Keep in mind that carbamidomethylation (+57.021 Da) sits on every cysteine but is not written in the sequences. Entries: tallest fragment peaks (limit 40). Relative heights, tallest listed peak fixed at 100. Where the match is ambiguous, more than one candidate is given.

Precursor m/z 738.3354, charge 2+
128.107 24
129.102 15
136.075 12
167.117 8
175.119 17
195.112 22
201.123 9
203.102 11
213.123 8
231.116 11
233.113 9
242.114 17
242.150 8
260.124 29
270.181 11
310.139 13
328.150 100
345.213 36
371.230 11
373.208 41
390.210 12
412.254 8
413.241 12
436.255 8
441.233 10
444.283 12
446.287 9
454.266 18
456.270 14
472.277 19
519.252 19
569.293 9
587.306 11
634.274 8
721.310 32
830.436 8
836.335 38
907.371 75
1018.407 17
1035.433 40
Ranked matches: {"[Acetyl]-LGDLQADSDESQR": 0.85}
Modified residues: acetylation on the N-terminus; Molecular formula: C58H94N18O27; Calculated mass: 1474.6536 Da; Mass error: +1.8 ppm; Matched intensity: 59%; Backbone bonds with an ion: 10 of 12; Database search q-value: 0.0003; From protein: Unconventional myosin-XVIIIa (Myo18a, Q9JMH9); Location: 1407-1419; Order taken from the database: L1-G2, S11-Q12
Fragment ions: 175.119 is y1, 390.210 is y3, 519.252 is y4, 634.274 is y5, 721.310 is y6, 836.335 is y7, 907.371 is y8, 1035.433 is y9, 213.123 is b2, 328.150 is b3, 441.233 is b4, 569.293 is b5, 1018.407 is y9-NH3, 195.112 is b2-H2O, 310.139 is b3-H2O, 128.107 is a1, 413.241 is a4, 242.150 is internal-LQ

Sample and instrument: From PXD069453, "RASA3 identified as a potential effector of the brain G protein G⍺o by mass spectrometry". The sample derives from Mus musculus. Digest: trypsin. Note that the data were acquired on Q Exactive Plus with HCD fragmentation.